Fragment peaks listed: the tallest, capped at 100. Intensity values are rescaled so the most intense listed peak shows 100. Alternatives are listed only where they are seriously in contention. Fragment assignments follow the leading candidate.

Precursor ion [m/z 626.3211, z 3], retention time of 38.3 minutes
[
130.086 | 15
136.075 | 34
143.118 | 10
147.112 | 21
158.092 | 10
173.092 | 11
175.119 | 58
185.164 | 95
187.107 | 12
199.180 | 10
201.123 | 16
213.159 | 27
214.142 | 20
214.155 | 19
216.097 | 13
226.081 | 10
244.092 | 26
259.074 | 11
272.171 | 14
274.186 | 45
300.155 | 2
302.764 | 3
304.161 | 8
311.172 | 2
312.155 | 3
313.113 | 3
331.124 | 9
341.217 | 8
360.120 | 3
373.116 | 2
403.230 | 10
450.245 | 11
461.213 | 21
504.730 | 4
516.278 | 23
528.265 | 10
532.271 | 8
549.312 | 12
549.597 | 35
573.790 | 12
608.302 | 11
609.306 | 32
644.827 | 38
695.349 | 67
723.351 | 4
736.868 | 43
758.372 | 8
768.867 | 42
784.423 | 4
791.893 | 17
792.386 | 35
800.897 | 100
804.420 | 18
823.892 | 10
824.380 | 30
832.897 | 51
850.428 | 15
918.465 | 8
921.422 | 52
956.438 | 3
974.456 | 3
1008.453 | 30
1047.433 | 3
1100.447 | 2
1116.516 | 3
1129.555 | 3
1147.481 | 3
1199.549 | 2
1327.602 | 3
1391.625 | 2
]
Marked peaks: 175.12 = y1, 274.19 = y2, 403.23 = y3, 532.27 = y4, 516.28 = y8(2+), 573.79 = y9(2+), 609.31 = y10(2+), 644.83 = y11(2+), 695.35 = y12(2+), 768.87 = y13(2+), 832.90 = y14(2+), 213.16 = b2, 341.22 = b3, 158.09 = y1-NH3, 1129.56 = y9-NH3, 736.87 = y13-CH4SO(2+), 800.90 = y14-CH4SO(2+), 823.89 = y14-H2O(2+), 824.38 = y14-NH3(2+), 185.16 = a2, 173.09 = int TA
Rank 1: LVQM[Oxidation]TAADRTEIEEVR
ID confidence: very high, 99%
Modifications: oxidation on M4; Formula: C77H133N23O29S; Cleavages seen: 11 of 15; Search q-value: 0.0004; Residues the ladder does not order: L1-V2, R9-I12

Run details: Enzyme: trypsin. Mass spectrometer: Q Exactive.